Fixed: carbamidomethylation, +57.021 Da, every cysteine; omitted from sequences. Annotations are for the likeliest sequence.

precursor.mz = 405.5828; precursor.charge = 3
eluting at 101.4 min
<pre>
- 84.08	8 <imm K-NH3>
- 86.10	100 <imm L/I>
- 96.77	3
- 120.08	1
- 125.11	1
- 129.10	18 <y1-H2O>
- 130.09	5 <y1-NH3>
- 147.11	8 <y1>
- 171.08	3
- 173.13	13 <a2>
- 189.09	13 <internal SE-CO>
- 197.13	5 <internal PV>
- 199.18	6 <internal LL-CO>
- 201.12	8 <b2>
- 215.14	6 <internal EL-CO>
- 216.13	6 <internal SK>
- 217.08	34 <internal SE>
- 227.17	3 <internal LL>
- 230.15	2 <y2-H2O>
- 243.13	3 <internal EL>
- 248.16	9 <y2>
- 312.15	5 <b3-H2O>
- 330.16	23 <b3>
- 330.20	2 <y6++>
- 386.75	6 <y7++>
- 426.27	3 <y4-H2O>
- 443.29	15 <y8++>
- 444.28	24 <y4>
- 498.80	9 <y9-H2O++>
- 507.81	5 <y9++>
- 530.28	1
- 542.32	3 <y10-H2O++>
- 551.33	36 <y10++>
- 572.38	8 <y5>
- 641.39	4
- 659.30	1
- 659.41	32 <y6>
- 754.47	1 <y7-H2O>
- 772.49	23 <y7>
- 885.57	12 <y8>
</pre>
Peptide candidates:
1) LSELLSKPVTK (high)
Modifications: none; Molecular formula: C55H99N13O17; Monoisotopic mass: 1213.7282 Da; Intensity explained: 97%; Precursor neutral mass: 1213.727 Da; Residues the ladder does not order: P8-V9

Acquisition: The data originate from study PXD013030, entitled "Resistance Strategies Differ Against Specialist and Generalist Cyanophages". Sample details: organism: Synechococcus; treatment: cyanophage infection. The proteins were cleaved with trypsin. Spectra from Q Exactive, fragmentation method HCD.